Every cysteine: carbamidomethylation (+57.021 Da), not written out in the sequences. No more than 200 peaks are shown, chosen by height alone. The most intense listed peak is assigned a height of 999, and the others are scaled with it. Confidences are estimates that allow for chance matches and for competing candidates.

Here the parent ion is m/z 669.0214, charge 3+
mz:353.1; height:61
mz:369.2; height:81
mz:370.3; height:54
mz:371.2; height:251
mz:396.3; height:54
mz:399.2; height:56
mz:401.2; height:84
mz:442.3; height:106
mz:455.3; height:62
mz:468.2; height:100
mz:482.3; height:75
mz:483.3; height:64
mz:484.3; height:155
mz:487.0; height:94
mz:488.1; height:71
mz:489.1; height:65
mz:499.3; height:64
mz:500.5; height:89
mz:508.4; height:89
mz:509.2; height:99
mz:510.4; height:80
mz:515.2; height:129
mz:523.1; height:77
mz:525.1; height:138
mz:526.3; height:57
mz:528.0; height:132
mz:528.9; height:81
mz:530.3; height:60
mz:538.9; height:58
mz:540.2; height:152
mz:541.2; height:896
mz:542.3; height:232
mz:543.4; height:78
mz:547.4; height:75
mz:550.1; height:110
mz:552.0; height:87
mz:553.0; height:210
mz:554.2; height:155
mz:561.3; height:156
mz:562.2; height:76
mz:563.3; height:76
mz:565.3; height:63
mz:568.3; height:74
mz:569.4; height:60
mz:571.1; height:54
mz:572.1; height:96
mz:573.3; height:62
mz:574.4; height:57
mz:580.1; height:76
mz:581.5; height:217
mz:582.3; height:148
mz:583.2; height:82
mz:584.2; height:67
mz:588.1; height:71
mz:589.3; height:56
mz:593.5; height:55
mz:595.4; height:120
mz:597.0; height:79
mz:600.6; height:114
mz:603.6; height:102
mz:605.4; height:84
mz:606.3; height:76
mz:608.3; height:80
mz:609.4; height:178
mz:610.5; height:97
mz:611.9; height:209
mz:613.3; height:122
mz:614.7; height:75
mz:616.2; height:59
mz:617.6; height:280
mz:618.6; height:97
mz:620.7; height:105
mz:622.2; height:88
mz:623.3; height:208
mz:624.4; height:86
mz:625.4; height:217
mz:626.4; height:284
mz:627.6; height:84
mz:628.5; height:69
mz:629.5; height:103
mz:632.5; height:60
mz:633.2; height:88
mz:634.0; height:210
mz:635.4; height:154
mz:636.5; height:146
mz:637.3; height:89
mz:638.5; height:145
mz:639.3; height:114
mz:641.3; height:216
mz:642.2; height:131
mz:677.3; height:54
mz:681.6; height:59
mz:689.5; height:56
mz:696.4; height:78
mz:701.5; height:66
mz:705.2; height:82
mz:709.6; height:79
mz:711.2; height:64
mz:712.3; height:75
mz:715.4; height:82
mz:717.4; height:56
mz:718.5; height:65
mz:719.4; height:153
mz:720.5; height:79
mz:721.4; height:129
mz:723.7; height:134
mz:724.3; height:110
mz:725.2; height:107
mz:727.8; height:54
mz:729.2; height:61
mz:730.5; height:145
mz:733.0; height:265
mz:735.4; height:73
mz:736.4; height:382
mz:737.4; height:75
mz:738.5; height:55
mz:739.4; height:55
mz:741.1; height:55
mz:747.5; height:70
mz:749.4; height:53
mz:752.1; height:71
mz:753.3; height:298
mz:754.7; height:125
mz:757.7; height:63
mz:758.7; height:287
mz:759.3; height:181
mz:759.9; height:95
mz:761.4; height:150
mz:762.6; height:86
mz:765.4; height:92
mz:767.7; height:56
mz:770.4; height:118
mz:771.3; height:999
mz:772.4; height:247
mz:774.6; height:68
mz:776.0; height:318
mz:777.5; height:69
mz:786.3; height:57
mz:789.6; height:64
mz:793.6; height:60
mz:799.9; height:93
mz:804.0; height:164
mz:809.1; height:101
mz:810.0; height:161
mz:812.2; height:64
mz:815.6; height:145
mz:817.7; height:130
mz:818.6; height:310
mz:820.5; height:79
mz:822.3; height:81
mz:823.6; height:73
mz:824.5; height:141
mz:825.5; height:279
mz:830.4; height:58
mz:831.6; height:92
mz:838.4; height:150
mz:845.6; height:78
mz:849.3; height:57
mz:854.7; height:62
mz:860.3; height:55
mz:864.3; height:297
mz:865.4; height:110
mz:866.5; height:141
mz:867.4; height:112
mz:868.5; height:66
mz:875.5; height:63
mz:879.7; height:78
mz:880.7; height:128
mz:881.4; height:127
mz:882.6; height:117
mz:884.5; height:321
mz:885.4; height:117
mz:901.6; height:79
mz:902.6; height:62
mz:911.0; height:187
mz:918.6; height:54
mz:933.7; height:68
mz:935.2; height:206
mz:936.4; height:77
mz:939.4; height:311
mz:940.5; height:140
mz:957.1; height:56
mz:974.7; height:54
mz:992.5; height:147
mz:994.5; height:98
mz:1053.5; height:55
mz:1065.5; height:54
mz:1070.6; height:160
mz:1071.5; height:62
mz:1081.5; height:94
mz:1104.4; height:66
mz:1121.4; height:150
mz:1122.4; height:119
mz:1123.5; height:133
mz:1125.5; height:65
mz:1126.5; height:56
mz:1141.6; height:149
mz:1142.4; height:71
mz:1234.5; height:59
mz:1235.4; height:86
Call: TGK(+8)VDNIQAGELTEGIWR(+10), near certain, 98%
Molecular formula: C74[13C]12H139N19[15N]6O29
Intensity explained: 26%
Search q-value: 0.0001
Neutral mass: 2004.042 Da
Order taken from the database: T1-D5, T13-E14
Assignments: 371.2 y2; 468.2 b9 2+; 484.3 y3; 509.2 b5; 541.2 y4; 542.3 y4 isotope; 561.3 b11 2+; 623.3 b6; 624.4 b6 isotope; 635.4 y11 2+ or y17 3+; 719.4 b7-NH3; 720.5 b7-NH3 isotope; 733.0 b14 2+; 736.4 b7; 737.4 b7 isotope; 761.4 b15 2+; 771.3 y6; 772.4 y6 isotope; 864.3 b8; 865.4 b8 isotope; 884.5 y7; 885.4 y7 isotope; 911.0 b17 2+; 992.5 b10; 1070.6 y9; 1071.5 y9 isotope; 1141.6 y10; 1142.4 y10 isotope

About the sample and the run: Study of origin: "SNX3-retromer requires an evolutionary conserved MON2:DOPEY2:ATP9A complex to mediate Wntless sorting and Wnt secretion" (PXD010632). In terms of species, the sample is from Homo sapiens. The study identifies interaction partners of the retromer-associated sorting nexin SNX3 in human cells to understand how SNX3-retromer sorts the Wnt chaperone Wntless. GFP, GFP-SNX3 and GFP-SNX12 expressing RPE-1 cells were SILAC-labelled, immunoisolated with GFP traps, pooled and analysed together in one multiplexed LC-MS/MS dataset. The sample: strain: RPE-1; material: cell lysate; extract: GFP nanotrap immunoprecipitation; silac channels: GFP (light), GFP-SNX3 (medium), GFP-SNX12 (heavy). Digestion: trypsin. The mass spectrometer used was LTQ Orbitrap Velos, with CID as the fragmentation method. MS2 resolution: low (0.5 m/z tolerance).